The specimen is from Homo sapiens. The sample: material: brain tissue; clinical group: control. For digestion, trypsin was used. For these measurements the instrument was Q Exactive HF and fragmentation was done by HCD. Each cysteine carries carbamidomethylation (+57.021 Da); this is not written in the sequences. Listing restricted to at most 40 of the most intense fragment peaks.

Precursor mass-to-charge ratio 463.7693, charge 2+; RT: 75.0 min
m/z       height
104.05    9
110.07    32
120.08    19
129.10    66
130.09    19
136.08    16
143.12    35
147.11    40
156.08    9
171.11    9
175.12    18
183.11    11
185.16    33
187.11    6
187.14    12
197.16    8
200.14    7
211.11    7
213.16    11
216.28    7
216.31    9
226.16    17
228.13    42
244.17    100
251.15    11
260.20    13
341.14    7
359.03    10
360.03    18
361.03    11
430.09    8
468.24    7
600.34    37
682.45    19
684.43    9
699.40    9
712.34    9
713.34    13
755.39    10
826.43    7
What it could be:
  LNVPENLK (confidence 0.98)
Mods: none
Elemental formula: C41H71N11O13
Calculated mass: 925.5233 Da
Matched intensity: 33%
Source protein: Microtubule-associated protein 1B (MAP1B, P46821)
Residues: 359-366
Protein's organism: Homo sapiens
Neutral mass: 925.524 Da
Matched peaks: 147.11 = y1 | 260.20 = y2 | 600.34 = y5 | 699.40 = y6 | 228.13 = b2 | 129.10 = y1-H2O | 130.09 = y1-NH3 | 211.11 = b2-NH3 | 200.14 = a2 | 341.14 = int PEN